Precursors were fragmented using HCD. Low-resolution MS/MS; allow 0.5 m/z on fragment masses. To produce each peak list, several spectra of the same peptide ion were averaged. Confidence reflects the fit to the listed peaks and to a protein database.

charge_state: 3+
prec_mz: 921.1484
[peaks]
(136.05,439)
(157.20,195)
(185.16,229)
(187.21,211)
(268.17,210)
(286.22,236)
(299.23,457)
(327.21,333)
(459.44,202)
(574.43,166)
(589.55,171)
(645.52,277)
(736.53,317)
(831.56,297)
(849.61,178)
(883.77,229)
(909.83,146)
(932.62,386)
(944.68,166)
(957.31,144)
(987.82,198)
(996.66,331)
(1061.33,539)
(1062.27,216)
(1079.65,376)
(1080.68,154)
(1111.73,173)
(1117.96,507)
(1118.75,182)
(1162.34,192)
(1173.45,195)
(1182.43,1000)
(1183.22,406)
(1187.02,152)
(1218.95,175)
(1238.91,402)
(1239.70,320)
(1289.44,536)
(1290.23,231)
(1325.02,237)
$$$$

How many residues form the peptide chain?
Length: 23 residues.

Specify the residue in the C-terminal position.
The residue is arginine (R).

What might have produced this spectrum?
IATIELFRPHNETQDFLFIATER
Est. probability: 0.99

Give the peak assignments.
a2 or y1-H2O at 157.20, b2 at 185.16, b3-H2O at 268.17, b3 at 286.22, y14³⁺ at 574.43, b15³⁺ or y5 at 589.55, y6 at 736.53, y7-H2O at 831.56, y7 at 849.61, b15²⁺ or y22³⁺ at 883.77, y15²⁺ at 909.83, b8 at 944.68, b16²⁺ at 957.31, y16²⁺ at 987.82, y8 at 996.66, y17²⁺ at 1061.33, y9 at 1111.73, y18²⁺ at 1117.96, y19²⁺ at 1182.43, y20²⁺ at 1238.91, y10 at 1239.70, y21²⁺ at 1289.44, y22²⁺ at 1325.02

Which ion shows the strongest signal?
Ion: y19²⁺. m/z: 1182.43. Corresponds to the last 19 residues (ELFRPHNETQDFLFIATER), charge 2+.

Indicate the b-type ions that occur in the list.
b2, b3, b8 and b16.

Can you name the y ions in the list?
y6, y7, y8, y9, y10, y14, y15, y16, y17, y18, y19, y20, y21 and y22.